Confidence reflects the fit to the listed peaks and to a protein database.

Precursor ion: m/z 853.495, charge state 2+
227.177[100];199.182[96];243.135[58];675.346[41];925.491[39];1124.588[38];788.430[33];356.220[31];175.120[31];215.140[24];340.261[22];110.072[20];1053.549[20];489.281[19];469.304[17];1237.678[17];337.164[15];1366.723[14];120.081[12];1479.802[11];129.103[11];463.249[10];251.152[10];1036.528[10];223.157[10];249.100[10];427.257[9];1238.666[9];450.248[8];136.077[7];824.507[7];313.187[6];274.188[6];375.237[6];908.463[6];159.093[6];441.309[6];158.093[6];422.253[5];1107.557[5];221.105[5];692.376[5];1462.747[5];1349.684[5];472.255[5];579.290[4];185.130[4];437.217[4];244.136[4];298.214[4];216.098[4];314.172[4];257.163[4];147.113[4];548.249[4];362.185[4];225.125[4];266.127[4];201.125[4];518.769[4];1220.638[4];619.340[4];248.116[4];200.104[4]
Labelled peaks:
ion	m/z
y1	175.12
y2	274.19
y3	375.24
y4	489.28
y6	675.35
y7	788.43
y8	925.49
y8++	463.25
y9	1053.55
y10	1124.59
y11	1237.68
y11++	619.34
y12	1366.72
y13	1479.80
b2	227.18
b3	340.26
b4	469.30
y1-NH3	158.09
y2-NH3	257.16
y4-NH3	472.26
y8-NH3	908.46
y9-NH3	1036.53
y9-NH3++	518.77
y10-NH3	1107.56
y11-NH3	1220.64
y12-NH3	1349.68
a2	199.18
a4	441.31
internal-IA	185.13
internal-AQ	200.10
internal-TV	201.13
internal-LE-CO	215.14
internal-NT	216.10
internal-HL-CO	223.16
internal-LE-H2O	225.13
internal-LE	243.14
internal-HL	251.15
internal-QH	266.13
internal-IAQ	313.19
internal-EIA	314.17
internal-AQH	337.16
internal-ILE	356.22
internal-LEIA	427.26
internal-HLGE	437.22
internal-IAQH	450.25
immonium H	110.07
Peptide call: LILEIAQHLGENTVR (near certain)
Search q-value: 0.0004
Order not fixed by the main ion series: G10-E11

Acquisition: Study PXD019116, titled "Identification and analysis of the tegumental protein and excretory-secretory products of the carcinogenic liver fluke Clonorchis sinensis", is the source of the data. Organisms in this study: Rattus norvegicus and Clonorchis sinensis. Experimental condition: time: adult stage. Protease: trypsin. Tandem mass spectra were obtained on LTQ Orbitrap Elite.